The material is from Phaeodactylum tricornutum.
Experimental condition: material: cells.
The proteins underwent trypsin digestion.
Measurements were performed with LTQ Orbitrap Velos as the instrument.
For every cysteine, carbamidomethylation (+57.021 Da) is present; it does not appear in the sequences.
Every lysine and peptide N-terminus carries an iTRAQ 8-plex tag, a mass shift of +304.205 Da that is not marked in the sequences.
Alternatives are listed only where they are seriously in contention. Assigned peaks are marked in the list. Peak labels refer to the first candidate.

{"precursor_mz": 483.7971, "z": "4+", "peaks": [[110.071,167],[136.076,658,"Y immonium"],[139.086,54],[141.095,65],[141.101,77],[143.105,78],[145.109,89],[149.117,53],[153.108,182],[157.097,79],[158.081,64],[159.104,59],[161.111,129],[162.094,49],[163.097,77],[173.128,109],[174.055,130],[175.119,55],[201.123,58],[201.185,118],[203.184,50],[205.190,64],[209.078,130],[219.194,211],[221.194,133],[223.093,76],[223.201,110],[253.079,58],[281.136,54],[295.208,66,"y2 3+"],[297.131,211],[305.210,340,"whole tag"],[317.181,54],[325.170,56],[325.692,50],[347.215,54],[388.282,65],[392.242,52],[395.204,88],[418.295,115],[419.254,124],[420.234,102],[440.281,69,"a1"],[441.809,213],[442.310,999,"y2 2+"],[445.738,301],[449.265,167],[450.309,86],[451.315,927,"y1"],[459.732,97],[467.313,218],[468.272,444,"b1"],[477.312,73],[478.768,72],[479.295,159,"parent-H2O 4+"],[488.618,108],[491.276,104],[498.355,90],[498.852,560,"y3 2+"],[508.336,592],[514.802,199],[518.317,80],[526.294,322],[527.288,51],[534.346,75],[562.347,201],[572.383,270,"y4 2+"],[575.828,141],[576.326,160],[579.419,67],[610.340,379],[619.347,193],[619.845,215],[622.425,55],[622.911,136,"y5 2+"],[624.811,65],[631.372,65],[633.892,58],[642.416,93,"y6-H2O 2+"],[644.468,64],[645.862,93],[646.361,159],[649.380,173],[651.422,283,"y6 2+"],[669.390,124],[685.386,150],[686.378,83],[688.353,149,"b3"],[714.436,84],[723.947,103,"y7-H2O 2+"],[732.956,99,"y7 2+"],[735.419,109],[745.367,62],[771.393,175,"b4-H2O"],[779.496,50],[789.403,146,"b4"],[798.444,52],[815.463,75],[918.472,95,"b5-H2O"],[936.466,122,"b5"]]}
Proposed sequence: YYGTFLKK (confident)
Chemical formula: C72[13C]21H146N19[15N]3O21 | Calculated mass: 1931.1648 Da | Bond coverage: 7 of 7 | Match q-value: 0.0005 | Protein match: Coatomer subunit zeta (PTTT1_LOCUS42870, A0A8J9SEQ5) | Location: 20-27 | Protein's organism: Phaeodactylum tricornutum | Measured neutral mass: 1931.159 Da | Order not fixed by the main ion series: none